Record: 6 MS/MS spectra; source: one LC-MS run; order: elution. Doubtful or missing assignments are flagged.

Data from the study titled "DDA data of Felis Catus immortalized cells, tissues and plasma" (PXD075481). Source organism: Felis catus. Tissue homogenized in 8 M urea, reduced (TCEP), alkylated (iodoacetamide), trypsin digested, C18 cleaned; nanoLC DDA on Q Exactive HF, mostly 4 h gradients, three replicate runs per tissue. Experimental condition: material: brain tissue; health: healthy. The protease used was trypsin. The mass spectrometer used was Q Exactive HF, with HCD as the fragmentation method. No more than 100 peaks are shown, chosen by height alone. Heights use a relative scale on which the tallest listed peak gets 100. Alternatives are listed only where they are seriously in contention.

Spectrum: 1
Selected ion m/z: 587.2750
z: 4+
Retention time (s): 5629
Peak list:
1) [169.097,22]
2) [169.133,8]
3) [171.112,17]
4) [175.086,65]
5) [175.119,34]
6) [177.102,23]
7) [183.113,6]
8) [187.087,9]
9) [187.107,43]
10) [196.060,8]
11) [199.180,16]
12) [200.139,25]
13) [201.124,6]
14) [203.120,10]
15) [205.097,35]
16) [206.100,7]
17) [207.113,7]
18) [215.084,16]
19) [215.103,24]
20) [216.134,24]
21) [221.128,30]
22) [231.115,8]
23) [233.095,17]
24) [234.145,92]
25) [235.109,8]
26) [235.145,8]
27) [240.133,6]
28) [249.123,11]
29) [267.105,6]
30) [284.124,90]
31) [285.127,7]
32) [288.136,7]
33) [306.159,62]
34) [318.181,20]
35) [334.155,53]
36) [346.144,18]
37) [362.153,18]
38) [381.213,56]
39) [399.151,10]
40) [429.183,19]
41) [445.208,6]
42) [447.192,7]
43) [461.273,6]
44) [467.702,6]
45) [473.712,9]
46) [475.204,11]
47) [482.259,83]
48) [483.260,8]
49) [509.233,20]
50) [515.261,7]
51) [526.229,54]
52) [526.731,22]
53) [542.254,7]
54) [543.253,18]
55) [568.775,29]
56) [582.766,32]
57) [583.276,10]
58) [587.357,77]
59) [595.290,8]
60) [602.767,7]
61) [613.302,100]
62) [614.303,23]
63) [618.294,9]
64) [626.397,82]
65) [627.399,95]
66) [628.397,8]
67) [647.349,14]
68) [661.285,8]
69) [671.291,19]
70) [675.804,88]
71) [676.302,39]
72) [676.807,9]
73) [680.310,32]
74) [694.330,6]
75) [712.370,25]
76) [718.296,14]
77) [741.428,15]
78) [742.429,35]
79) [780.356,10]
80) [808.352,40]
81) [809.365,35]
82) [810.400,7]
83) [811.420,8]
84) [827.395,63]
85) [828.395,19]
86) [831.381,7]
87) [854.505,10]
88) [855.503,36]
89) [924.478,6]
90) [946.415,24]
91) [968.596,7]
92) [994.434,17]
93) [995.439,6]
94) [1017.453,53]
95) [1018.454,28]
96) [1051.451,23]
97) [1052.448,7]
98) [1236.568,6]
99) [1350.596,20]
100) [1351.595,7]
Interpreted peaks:
ion	m/z
y2 +SK	234.145
y3 +F	381.213
y4 +T	482.259
y5 +M	613.302
y6 +V	712.370
y7 +D	827.395
b2 +FW	334.155
b4 +AH	542.254
b5 +E	671.291
b6 +H	808.352
b7 +W	994.434
b8 +G	1051.451
b8^2	526.229
b9^2 +L	582.766
b10^2 +A	618.294
b11 +D	1350.596
b11^2	675.804
y2-H2O	216.134
y5-H2O	595.290
a2	306.159
a6	780.356
int ADP	284.124
int DVM	346.144
int DPAD	399.151
int DVMT	447.192
int AHEH	475.204
int ADP M+1	285.127
y4 M+1	483.260
b8^2 M+1	526.731
b4 M+1	543.253
y5 M+1	614.303
b11^2 M+1	676.302
b11^2 M+2	676.807
y7 M+1	828.395
b7 M+1	995.439
b8 M+1	1052.448
b11 M+1	1351.595
Suggested sequence: FWAHEHWGLADPADVMTFSK picked at isotope +1 (0.99)
Calculated mass: 2344.0735 Da

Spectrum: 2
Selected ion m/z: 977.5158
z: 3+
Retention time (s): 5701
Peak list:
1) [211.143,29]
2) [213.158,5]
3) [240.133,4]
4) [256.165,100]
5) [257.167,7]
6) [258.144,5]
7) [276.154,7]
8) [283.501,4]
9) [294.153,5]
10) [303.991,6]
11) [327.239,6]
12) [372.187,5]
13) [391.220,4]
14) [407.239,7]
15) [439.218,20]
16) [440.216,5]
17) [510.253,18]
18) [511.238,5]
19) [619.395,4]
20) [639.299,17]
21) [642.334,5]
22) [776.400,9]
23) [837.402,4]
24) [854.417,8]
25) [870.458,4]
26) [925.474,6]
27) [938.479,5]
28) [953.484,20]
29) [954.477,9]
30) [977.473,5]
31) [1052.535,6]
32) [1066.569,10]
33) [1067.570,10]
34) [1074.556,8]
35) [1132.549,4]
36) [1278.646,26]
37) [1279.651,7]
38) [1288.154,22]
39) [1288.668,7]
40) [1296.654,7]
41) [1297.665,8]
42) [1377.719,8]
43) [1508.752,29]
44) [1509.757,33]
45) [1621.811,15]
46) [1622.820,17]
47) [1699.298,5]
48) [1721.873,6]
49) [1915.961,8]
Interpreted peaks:
ion	m/z
y2 +EK	276.154
y3 +Y	439.218
y4 +A	510.253
y5 +E	639.299
y8 +SLV	938.479
y11 +KET	1296.654
y13 +PD	1508.752
y14 +L	1621.811
b3 +AAL	256.165
y2-H2O	258.144
y11-H2O	1278.646
int LP	211.143
int LV	213.158
int GHV	294.153
int VIGH	407.239
b3 M+1	257.167
y11-H2O M+1	1279.651
y11 M+1	1297.665
y13 M+1	1509.757
y14 M+1	1622.820
Suggested sequence: AALVGGTTMVIGHVLPDKETSLVEAYEK picked at isotope +2 (0.90)
Calculated mass: 2927.5314 Da

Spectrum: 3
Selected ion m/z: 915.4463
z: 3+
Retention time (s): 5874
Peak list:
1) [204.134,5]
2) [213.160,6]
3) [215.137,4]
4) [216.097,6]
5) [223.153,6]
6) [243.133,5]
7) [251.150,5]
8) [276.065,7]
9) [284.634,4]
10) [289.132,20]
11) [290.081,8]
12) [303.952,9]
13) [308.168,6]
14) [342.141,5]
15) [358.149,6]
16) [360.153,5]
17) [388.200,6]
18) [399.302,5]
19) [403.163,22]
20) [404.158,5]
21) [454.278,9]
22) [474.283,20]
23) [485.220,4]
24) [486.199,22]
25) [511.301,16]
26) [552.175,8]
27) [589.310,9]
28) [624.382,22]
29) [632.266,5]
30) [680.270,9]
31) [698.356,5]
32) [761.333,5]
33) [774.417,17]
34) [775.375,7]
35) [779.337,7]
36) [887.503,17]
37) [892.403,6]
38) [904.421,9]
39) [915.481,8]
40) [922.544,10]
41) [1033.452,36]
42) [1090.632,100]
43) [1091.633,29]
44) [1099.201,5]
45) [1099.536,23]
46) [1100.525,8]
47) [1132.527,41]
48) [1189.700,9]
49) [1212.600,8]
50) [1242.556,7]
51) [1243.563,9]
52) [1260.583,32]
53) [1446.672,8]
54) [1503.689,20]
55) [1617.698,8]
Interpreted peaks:
ion	m/z
y2 +GK	204.134
y4 +HL	454.278
y5 +G	511.301
y6 +L	624.382
y9 +ANI	922.544
y11 +PA	1090.632
y12 +V	1189.700
b4	360.153
b4-H2O	342.141
int LGH	308.168
int C[+57.0215]KV	388.200
int C[+57.0215]EL	403.163
int DC[+57.0215]K	404.158
int FEDC[+57.0215]	552.175
y11 M+1	1091.633
Suggested sequence: GSNTC[+57.0215]ELIFEDC[+57.0215]KVPAANILGHLGK picked at isotope +1 (0.85)
Calculated mass: 2742.3469 Da

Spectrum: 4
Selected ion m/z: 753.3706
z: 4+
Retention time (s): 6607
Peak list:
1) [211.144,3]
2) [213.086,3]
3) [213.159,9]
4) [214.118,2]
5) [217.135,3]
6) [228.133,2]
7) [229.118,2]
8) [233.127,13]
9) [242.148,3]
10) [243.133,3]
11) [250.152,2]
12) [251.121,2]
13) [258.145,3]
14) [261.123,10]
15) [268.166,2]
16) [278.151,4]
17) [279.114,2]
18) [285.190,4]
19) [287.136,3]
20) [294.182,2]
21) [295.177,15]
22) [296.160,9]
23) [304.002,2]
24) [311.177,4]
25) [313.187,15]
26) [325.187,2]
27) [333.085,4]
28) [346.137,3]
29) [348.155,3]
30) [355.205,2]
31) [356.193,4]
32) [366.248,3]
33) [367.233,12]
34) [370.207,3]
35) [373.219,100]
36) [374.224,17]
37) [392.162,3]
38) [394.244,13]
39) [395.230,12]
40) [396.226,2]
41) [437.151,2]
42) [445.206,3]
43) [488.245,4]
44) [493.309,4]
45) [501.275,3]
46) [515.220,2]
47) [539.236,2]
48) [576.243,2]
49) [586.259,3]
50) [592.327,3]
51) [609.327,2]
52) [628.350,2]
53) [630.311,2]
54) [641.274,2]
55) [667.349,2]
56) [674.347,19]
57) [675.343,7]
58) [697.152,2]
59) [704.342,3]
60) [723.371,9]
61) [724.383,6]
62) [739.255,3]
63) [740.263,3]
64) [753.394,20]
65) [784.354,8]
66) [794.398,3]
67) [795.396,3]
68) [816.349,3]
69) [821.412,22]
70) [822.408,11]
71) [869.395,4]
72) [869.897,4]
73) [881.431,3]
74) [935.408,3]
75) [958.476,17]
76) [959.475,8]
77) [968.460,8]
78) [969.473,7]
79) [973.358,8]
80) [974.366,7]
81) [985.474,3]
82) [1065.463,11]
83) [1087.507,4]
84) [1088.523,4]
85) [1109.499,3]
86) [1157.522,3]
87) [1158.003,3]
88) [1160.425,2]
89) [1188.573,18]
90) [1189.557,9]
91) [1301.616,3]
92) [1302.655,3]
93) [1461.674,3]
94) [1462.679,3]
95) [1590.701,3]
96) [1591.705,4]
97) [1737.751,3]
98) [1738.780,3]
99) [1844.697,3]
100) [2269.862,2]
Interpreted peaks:
ion	m/z
y3 +PTR	373.219
y4 +D	488.245
y6 +SV	674.347
y7 +F	821.412
y8 +H	958.476
y9 +E	1087.507
y10 +T	1188.573
y12 +C[+57.0215]I	1461.674
y13 +E	1590.701
y14^2 +F	869.395
b3 +QAL	313.187
y3-H2O	355.205
y3-NH3	356.193
b3-H2O	295.177
b3-NH3	296.160
b4-H2O	394.244
b4-NH3	395.230
b5-H2O	493.309
a3	285.190
int DP	213.086
int LV	213.159
int PY-CO	233.127
int MF-CO	251.121
int PY	261.123
int MF	279.114
int SPY	348.155
int GKPS	370.207
int PYM	392.162
int PSPY	445.206
int TEHF	515.220
int PSPYM	576.243
y3 M+1	374.224
y7 M+1	822.408
y14^2 M+1	869.897
y8 M+1	959.475
y12 M+1	1462.679
y13 M+1	1591.705
Suggested sequence: QALVVGKPSPYMFEC[+57.0215]ITEHFSVDPTR picked at isotope +2 (0.90)
Calculated mass: 3007.4572 Da

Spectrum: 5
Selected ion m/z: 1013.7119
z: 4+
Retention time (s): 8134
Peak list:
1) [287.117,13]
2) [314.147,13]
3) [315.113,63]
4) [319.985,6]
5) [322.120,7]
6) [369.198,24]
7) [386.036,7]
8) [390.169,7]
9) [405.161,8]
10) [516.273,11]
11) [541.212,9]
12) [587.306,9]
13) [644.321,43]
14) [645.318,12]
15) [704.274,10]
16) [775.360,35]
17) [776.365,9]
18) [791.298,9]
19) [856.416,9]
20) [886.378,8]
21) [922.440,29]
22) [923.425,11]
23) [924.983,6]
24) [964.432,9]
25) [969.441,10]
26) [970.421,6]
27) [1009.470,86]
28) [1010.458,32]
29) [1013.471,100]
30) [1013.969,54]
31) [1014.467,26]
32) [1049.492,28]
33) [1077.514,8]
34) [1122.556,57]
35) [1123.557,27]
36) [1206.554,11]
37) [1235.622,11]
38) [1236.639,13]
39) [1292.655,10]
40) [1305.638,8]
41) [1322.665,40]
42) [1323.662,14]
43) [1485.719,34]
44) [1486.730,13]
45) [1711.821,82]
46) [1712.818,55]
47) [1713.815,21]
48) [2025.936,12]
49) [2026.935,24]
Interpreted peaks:
ion	m/z
y3 +HGR	369.198
y4 +F	516.273
y5 +A	587.306
y6 +G	644.321
y7 +M	775.360
y8 +F	922.440
y9 +S	1009.470
y10 +L	1122.556
y11 +I	1235.622
y12 +S	1322.665
y13 +Y	1485.719
y15 +PE	1711.821
y15^2	856.416
y18 +PGC[+57.0215]	2025.936
b9	964.432
b10 +L	1077.514
b11 +E	1206.554
y6-NH3^2	314.147
y12-NH3	1305.638
int PGC[+57.0215]	315.113
int C[+57.0215]MI	405.161
y7 M+1	776.365
y10 M+1	1123.557
y12 M+1	1323.662
y13 M+1	1486.730
y15 M+1	1712.818
y15 M+2	1713.815
y18 M+1	2026.935
Suggested sequence: GQTGFSKEELETC[+57.0215]MINQAPGC[+57.0215]PEYSILSFMGAFHGR picked at isotope +2 (0.65); alternatively GQTGFSKEELETC[+57.0215]MIN[+0.9840]QAPGC[+57.0215]PEYSILSFMGAFHGR picked at isotope +1 (0.20)
A deamidated peptide is hard to tell from a heavier isotope of the unmodified one.

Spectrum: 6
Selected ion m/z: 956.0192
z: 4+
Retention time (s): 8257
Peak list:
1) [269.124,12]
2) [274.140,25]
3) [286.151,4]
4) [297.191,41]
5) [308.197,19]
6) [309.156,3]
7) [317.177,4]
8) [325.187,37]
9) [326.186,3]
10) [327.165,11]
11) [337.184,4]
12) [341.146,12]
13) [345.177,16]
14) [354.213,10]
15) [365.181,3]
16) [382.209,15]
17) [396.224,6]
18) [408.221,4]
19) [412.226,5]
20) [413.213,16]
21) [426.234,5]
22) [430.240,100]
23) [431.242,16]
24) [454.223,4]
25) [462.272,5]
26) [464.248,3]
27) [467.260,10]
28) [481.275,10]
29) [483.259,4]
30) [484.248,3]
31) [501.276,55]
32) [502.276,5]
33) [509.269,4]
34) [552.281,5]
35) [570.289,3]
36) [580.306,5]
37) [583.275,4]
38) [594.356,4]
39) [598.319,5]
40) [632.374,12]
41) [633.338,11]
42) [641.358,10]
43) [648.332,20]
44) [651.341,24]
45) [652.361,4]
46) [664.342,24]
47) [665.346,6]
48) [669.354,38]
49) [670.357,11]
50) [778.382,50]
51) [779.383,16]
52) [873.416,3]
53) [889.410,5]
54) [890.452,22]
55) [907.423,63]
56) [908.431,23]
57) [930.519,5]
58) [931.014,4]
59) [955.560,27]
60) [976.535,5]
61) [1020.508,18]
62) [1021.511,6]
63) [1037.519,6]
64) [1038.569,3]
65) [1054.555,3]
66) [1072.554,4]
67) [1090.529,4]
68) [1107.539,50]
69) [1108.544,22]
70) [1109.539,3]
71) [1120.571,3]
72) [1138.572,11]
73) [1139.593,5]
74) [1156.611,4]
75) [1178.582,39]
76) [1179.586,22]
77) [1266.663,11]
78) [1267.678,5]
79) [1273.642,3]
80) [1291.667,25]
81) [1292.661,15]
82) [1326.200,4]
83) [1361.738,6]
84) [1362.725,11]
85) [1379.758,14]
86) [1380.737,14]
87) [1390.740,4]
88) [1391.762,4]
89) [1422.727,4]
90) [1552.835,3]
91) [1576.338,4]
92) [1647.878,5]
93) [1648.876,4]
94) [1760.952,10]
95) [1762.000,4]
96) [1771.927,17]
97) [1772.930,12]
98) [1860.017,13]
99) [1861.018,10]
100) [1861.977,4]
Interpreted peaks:
ion	m/z
y4	430.240
y5 +A	501.276
y6 +Y	664.342
y7 +N	778.382
y8 +E	907.423
y9 +L	1020.508
y10 +S	1107.539
y11 +A	1178.582
y12 +I	1291.667
y13 +V	1390.740
y17	1771.927
b3 +TTA	274.140
b4 +A	345.177
b7 +PAG	570.289
b8 +V	669.354
b11 +PPL	976.535
y4-H2O	412.226
y4-NH3	413.213
y5-NH3	484.248
y8-H2O	889.410
y12-H2O	1273.642
b4-H2O	327.165
b7-H2O	552.281
b8-H2O	651.341
b28-NH3^2	1391.762
a8	641.358
int PNG	269.124
int PPL	308.197
int LPN	325.187
int PQD	341.146
int LPNG	382.209
int PNGLV	481.275
int PQDLE	583.275
int PNGLVI	594.356
int PPLPQD	648.332
y4 M+1	431.242
y5 M+1	502.276
y6 M+1	665.346
b8 M+1	670.357
y7 M+1	779.383
y8 M+1	908.431
y9 M+1	1021.511
y10 M+1	1108.544
y10 M+2	1109.539
y11 M+1	1179.586
y12 M+1	1292.661
y17 M+1	1772.930
Suggested sequence: TTAAPAGVPPLPQDLEFTKLPNGLVIASLENYAPASR picked at isotope +2 (0.60); alternatively TTAAPAGVPPLPQ[+0.9840]DLEFTKLPNGLVIASLENYAPASR picked at isotope +1 (0.15); alternatively TTAAPAGVPPLPQDLEFTKLPN[+0.9840]GLVIASLENYAPASR picked at isotope +1 (0.10)
A deamidated peptide is hard to tell from a heavier isotope of the unmodified one.